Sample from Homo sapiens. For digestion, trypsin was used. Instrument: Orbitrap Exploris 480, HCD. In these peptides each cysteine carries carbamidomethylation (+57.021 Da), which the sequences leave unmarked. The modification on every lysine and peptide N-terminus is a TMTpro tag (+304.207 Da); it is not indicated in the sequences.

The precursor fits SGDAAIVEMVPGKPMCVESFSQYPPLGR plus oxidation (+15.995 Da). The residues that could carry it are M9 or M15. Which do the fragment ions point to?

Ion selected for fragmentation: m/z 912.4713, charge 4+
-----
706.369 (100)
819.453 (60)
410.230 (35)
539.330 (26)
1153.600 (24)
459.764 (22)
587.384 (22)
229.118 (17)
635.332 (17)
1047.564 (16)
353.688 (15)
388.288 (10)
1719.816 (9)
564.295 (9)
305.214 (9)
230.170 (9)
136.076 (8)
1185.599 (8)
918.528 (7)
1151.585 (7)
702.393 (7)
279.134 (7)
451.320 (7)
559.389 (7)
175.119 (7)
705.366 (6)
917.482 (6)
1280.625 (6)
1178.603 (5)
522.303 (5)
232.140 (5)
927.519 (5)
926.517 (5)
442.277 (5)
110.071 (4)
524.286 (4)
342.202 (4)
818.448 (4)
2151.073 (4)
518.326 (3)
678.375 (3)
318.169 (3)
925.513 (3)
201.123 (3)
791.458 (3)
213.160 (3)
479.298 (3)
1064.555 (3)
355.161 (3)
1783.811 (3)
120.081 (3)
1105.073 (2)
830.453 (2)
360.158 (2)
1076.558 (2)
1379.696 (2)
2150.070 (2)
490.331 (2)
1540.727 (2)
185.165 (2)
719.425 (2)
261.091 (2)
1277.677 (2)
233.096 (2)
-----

For b9 at 1178.603, y18++ at 1185.599 and y15 at 1783.811, M15 gives a match and placement on M9 gives none. site: M15 | peptide: SGDAAIVEMVPGKPM[+15.9949]CVESFSQYPPLGR.

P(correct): 0.99
Annotated peaks:
706.369	b5
819.453	b6
539.330	y5
1153.600	y18-CH4SO++
587.384	internal-PGK
229.118	internal-VE
635.332	b4
1047.564	b8
1719.816	y15-CH4SO
564.295	b3
305.214	intact tag
136.076	imm Y
1185.599	y18++
918.528	b7
1151.585	y10
702.393	y6
175.119	y1
917.482	y8
1280.625	y11
1178.603	b9
522.303	y5-NH3
232.140	y2
442.277	y4
342.202	internal-IVE
678.375	a5
201.123	internal-VE-CO
791.458	a6
213.160	internal-IV
1064.555	y9
1783.811	y15
120.081	imm F
830.453	y7
360.158	internal-VEM
1379.696	y12
490.331	internal-GK
185.165	internal-IV-CO
261.091	internal-EM
1277.677	b10
233.096	internal-EM-CO